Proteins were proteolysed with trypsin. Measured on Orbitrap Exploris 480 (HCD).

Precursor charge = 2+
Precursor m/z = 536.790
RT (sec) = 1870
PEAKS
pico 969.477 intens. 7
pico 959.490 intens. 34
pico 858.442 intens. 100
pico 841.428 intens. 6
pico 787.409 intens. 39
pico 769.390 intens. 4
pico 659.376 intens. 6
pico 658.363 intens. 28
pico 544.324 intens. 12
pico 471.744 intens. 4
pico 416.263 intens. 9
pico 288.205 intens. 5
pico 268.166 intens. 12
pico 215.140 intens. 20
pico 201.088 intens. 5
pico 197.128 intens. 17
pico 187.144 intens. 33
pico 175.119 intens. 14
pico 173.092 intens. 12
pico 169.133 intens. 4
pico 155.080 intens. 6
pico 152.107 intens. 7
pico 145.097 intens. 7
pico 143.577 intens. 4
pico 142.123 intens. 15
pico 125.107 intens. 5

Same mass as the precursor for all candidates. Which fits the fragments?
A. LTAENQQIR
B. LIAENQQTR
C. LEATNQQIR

Answer: A

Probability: 0.99
Matched peaks:
175.119 → y1
288.205 → y2
416.263 → y3
544.324 → y4
658.363 → y5
787.409 → y6
858.442 → y7
959.490 → y8
215.140 → b2
769.390 → y6-H2O
841.428 → y7-NH3
471.744 → y8-NH3^2
197.128 → b2-H2O
268.166 → b3-H2O
187.144 → a2
145.097 → internal TA-CO
173.092 → internal TA
201.088 → internal AE